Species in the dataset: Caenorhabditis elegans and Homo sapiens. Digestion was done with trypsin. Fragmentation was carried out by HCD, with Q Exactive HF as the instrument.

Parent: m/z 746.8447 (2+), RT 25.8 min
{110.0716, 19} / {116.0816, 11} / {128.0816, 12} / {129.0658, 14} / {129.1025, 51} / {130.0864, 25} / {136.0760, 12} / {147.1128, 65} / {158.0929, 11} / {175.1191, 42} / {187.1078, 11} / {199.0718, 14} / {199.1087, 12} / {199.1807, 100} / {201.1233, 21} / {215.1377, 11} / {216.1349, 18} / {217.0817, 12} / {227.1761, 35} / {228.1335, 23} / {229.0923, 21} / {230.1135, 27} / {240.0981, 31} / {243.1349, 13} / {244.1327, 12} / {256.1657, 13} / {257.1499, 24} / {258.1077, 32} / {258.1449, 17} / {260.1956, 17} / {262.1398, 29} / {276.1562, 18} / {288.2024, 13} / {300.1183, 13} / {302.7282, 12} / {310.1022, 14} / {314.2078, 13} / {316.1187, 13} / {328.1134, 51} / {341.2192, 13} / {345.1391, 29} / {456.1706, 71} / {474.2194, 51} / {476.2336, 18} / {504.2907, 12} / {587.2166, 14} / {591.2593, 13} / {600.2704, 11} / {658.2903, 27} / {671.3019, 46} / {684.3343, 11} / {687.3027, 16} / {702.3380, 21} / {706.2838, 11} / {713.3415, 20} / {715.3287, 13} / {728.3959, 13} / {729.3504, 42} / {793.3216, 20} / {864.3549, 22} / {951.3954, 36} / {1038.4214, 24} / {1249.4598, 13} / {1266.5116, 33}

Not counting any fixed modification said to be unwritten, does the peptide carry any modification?
Negative.

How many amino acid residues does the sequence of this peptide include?
Peptide length = 14 residues.

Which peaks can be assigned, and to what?
147.1128 -> y1; 276.1562 -> y2; 476.2336 -> y4; 591.2593 -> y5; 706.2838 -> y6; 793.3216 -> y7; 864.3549 -> y8; 951.3954 -> y9; 1038.4214 -> y10; 1266.5116 -> y12; 227.1761 -> b2; 341.2192 -> b3; 129.1025 -> y1-H2O; 130.0864 -> y1-NH3; 258.1449 -> y2-H2O; 1249.4598 -> y12-NH3; 199.1807 -> a2

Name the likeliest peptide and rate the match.
IINNSSASDDAEEK
Probability correct: 0.99

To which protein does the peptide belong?
Cullin-6 (cul-6, Q21346, Caenorhabditis elegans), residues 430 to 443.